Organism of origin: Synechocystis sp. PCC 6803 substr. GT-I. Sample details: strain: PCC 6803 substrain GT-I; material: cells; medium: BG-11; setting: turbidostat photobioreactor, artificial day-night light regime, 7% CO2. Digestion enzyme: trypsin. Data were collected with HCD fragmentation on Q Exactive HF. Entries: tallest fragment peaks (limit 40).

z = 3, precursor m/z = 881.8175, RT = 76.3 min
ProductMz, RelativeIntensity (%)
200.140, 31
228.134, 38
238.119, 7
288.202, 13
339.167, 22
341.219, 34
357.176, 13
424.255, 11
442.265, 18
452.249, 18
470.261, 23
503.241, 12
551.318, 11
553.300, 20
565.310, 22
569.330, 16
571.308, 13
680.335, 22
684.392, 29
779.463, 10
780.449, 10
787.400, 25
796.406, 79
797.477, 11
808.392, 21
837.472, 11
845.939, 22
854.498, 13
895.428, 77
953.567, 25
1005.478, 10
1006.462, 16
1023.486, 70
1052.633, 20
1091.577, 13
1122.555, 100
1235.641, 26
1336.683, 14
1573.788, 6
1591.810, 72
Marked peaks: 200.140 -> a2+ | 228.134 -> b2+ | 288.202 -> y2+ | 341.219 -> b3+ | 357.176 -> int. PGTT | 424.255 -> b4-H2O+ | 442.265 -> b4+ | 470.261 -> int. PGTTI | 503.241 -> y8-H2O++ | 553.300 -> b5-H2O+ | 565.310 -> y4+ | 569.330 -> int. PGTTIV | 571.308 -> b5+ | 680.335 -> y5+ | 684.392 -> b6+ | 779.463 -> b7-H2O+ | 780.449 -> b7-NH3+ | 787.400 -> y14-H2O++ | 796.406 -> y14++ | 797.477 -> b7+ | 808.392 -> y6+ | 837.472 -> b8-NH3+ | 845.939 -> y15++ | 854.498 -> b8+ | 895.428 -> y7+ | 953.567 -> b9+ | 1005.478 -> y8-H2O+ | 1006.462 -> y8-NH3+ | 1023.486 -> y8+ | 1052.633 -> b10+ | 1122.555 -> y9+ | 1235.641 -> y10+ | 1336.683 -> y11+ | 1573.788 -> y14-H2O+ | 1591.810 -> y14+
Call: NLLTEILGVVPGTTIVQSQDNYIR
Reliability: 0.99
Modifications: none
Explained intensity: 93%
Backbone bonds with an ion: 18 of 23
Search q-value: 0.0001